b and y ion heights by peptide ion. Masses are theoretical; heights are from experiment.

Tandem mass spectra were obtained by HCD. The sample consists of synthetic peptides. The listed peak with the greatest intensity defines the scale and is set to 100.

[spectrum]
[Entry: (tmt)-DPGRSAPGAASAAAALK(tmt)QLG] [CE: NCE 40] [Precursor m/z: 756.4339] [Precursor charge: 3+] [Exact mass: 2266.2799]
No. | mass | relative abundance (%) | label
1 | 189.123 | 2 | y2
2 | 317.182 | 1 | y3
3 | 328.190 | 10 | b4^2+
4 | 345.197 | 100 | b1
5 | 371.706 | 6 | b5^2+
6 | 407.224 | 3 | b6^2+
7 | 455.751 | 2 | b7^2+
8 | 484.262 | 4 | b8^2+
9 | 499.271 | 3 | b3
10 | 519.780 | 9 | b9^2+
11 | 555.299 | 11 | b10^2+
12 | 598.815 | 30 | b11^2+
13 | 634.333 | 28 | b12^2+
14 | 655.372 | 1 | b4
15 | 669.852 | 32 | b13^2+
16 | 674.440 | 15 | y4
17 | 705.370 | 24 | b14^2+
18 | 740.889 | 14 | b15^2+
19 | 787.524 | 8 | y5
20 | 797.431 | 8 | b16^2+
21 | 858.561 | 9 | y6
22 | 929.598 | 6 | y7
23 | 962.052 | 17 | y19^2+
24 | 967.516 | 2 | b8
25 | 1000.635 | 3 | y8
26 | 1038.553 | 3 | b9
27 | 1071.672 | 2 | y9
28 | 1109.590 | 3 | b10
29 | 1158.704 | 2 | y10
30 | 1196.622 | 1 | b11
31 | 1593.855 | 1 | b16

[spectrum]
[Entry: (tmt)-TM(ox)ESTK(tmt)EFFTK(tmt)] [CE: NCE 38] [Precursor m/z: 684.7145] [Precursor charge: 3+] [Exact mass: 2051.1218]
No. | mass | relative abundance (%) | label
1 | 331.218 | 72 | b1
2 | 376.276 | 100 | y1
3 | 477.323 | 83 | y2
4 | 478.253 | 4 | b2
5 | 576.820 | 9 | b6^2+
6 | 607.296 | 11 | b3
7 | 624.392 | 74 | y3
8 | 629.384 | 67 | y6^2+
9 | 641.342 | 20 | b7^2+
10 | 679.908 | 39 | y7^2+
11 | 694.328 | 4 | b4
12 | 714.876 | 15 | b8^2+
13 | 723.424 | 59 | y8^2+
14 | 771.460 | 65 | y4
15 | 787.945 | 33 | y9^2+
16 | 838.934 | 9 | b10^2+
17 | 861.463 | 7 | y10^2+
18 | 900.503 | 37 | y5

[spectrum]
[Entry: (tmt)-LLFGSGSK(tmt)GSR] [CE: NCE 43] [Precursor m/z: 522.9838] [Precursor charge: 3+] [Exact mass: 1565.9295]
No. | mass | relative abundance (%) | label
1 | 175.119 | 58 | y1
2 | 262.151 | 5 | y2
3 | 319.172 | 9 | y3
4 | 338.719 | 4 | y4^2+
5 | 343.254 | 99 | b1
6 | 382.235 | 3 | y5^2+
7 | 410.746 | 8 | y6^2+
8 | 454.262 | 6 | y7^2+
9 | 456.338 | 100 | b2
10 | 482.772 | 18 | y8^2+
11 | 556.307 | 46 | y9^2+
12 | 603.407 | 29 | b3
13 | 612.849 | 68 | y10^2+
14 | 624.889 | 10 | b8^2+
15 | 653.400 | 12 | b9^2+
16 | 660.428 | 27 | b4
17 | 696.916 | 26 | b10^2+
18 | 747.460 | 10 | b5
19 | 804.482 | 8 | b6
20 | 820.484 | 4 | y6
21 | 891.514 | 6 | b7
22 | 907.516 | 6 | y7
23 | 964.537 | 22 | y8
24 | 1111.606 | 17 | y9
25 | 1224.690 | 8 | y10

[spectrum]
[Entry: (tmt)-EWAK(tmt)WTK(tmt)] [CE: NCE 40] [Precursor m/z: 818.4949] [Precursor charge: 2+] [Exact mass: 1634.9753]
No. | mass | relative abundance (%) | label
1 | 359.213 | 100 | b1
2 | 376.276 | 72 | y1
3 | 477.323 | 47 | y2
4 | 487.297 | 8 | b4^2+
5 | 510.834 | 9 | y4^2+
6 | 545.292 | 59 | b2
7 | 616.329 | 52 | b3
8 | 630.861 | 9 | b6^2+
9 | 639.392 | 30 | y6^2+
10 | 663.403 | 63 | y3
11 | 973.587 | 79 | b4
12 | 1020.661 | 30 | y4
13 | 1091.698 | 28 | y5
14 | 1159.666 | 21 | b5
15 | 1260.714 | 10 | b6
16 | 1277.777 | 26 | y6

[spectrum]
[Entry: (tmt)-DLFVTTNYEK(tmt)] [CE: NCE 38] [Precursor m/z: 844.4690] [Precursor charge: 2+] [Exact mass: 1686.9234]
No. | mass | relative abundance (%) | label
1 | 345.197 | 100 | b1
2 | 376.276 | 61 | y1
3 | 458.281 | 72 | b2
4 | 505.318 | 26 | y2
5 | 605.350 | 89 | b3
6 | 668.382 | 20 | y3
7 | 704.418 | 47 | b4
8 | 782.425 | 20 | y4
9 | 805.466 | 20 | b5
10 | 883.472 | 22 | y5
11 | 906.513 | 7 | b6
12 | 984.520 | 33 | y6
13 | 1020.556 | 10 | b7
14 | 1083.588 | 16 | y7
15 | 1183.620 | 5 | b8
16 | 1230.657 | 11 | y8
17 | 1312.662 | 5 | b9
18 | 1343.741 | 8 | y9

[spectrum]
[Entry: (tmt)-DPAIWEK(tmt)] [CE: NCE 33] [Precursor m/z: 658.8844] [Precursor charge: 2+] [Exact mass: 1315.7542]
No. | mass | relative abundance (%) | label
1 | 345.197 | 100 | b1
2 | 376.276 | 24 | y1
3 | 505.318 | 14 | y2
4 | 513.287 | 14 | b3
5 | 626.371 | 19 | b4
6 | 691.398 | 29 | y3
7 | 804.482 | 10 | y4
8 | 812.450 | 5 | b5
9 | 972.572 | 38 | y6

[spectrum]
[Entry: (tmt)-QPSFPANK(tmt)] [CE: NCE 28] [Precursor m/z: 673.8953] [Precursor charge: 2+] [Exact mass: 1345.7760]
No. | mass | relative abundance (%) | label
1 | 329.708 | 5 | y4^2+
2 | 358.229 | 100 | b1
3 | 376.276 | 17 | y1
4 | 403.242 | 2 | y5^2+
5 | 455.282 | 3 | b2
6 | 490.319 | 12 | y2
7 | 495.285 | 4 | y7^2+
8 | 542.314 | 12 | b3
9 | 561.356 | 7 | y3
10 | 658.409 | 84 | y4
11 | 689.382 | 18 | b4
12 | 786.435 | 1 | b5
13 | 805.477 | 16 | y5
14 | 857.472 | 3 | b6
15 | 892.509 | 10 | y6
16 | 971.515 | 7 | b7
17 | 989.562 | 93 | y7

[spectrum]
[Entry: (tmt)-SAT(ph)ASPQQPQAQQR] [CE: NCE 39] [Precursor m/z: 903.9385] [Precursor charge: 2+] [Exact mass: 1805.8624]
No. | mass | relative abundance (%) | label
1 | 175.119 | 15 | y1
2 | 317.202 | 24 | b1
3 | 388.239 | 17 | b2
4 | 502.273 | 7 | y4
5 | 630.332 | 5 | y5
6 | 727.385 | 30 | y6
7 | 855.443 | 100 | y7
8 | 983.502 | 4 | y8
9 | 1080.554 | 42 | y9
10 | 1167.587 | 20 | y10
11 | 1238.624 | 28 | y11